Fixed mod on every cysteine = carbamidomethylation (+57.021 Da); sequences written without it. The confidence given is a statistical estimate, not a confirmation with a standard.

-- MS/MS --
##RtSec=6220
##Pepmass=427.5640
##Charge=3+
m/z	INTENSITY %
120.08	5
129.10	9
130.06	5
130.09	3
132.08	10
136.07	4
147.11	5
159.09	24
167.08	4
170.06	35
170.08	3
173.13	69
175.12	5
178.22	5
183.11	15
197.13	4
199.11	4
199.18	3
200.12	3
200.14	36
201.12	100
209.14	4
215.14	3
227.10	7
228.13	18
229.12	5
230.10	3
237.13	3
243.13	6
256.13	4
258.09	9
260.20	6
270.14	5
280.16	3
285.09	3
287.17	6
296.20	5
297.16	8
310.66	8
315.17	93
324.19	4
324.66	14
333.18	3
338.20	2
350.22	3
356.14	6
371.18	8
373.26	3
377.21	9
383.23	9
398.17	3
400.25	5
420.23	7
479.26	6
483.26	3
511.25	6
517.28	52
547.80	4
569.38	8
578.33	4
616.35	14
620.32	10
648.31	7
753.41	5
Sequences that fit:
1) WDLLHVPCLK | near certain
Calculated mass: 1279.6747 Da
Precursor error: -3.5 ppm
Explained intensity: 20%
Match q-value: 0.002
Observed mass: 1279.670 Da
Order taken from the database: D2-L4
Peak labels:
147.11 → y1 +K
260.20 → y2 +L
420.23 → y3 +C
517.28 → y4 +P
616.35 → y5 +V
753.41 → y6 +H
377.21 → y6²⁺
547.80 → y9²⁺ +DLL
333.18 → b5²⁺
511.25 → b8²⁺ +VPC
129.10 → y1-H2O
130.09 → y1-NH3
159.09 → imm. W

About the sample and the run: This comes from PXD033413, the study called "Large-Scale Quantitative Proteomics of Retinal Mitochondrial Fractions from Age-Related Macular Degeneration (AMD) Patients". The material is from Homo sapiens. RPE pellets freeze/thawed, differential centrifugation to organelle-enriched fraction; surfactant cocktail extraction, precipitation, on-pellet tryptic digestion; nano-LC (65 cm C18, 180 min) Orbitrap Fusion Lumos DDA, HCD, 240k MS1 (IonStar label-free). Sample details: material: retinal pigment epithelium, organelle-enriched fraction; clinical group: early AMD (Minnesota Grading System stage 2). enzyme=trypsin. These spectra were measured on Orbitrap Fusion Lumos.